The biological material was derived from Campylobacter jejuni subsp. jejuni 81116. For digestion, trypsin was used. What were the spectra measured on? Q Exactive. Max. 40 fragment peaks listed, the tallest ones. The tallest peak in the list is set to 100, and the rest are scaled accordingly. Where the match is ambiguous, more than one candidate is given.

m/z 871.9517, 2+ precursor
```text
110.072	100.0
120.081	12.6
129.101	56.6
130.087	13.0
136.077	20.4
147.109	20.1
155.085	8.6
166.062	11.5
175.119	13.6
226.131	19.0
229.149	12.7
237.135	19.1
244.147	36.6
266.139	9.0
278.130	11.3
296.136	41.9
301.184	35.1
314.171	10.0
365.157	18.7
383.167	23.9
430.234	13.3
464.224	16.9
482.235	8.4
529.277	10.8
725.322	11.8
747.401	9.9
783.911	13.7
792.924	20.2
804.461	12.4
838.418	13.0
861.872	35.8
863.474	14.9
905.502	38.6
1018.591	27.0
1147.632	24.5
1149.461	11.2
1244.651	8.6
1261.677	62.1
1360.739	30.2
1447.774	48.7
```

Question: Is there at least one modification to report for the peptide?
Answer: Negative.

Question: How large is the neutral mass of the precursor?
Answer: Applying (m/z − 1.00728) × 2 yields 1741.889 Da.

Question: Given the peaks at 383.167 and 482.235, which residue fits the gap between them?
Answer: The two peaks differ by 99.068; this matches valine (V), residue mass 99.068.

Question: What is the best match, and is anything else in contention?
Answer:
- TGHSVNEITTTINSIR, probability 99%

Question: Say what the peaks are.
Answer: H immonium = 110.07, y1 = 175.12, b3 = 296.14, b4-H2O = 365.16, b4 = 383.17, b5-H2O = 464.22, b5 = 482.24, b7 = 725.32, y14-H2O²⁺ = 783.91, y14²⁺ = 792.92, y7 = 804.46, y8 = 905.50, y9 = 1018.59, y10 = 1147.63, y11-NH3 = 1244.65, y11 = 1261.68, y12 = 1360.74, y13 = 1447.77

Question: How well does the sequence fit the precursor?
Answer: Compared with the calculated m/z (871.9552), the error amounts to -4.0 ppm.

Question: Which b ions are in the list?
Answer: b3, b4, b5 and b7.

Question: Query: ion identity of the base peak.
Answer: Peak at m/z 110.072, assigned H immonium: the immonium ion of histidine.

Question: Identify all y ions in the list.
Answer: y1, y7, y8, y9, y10, y11, y12, y13 and y14.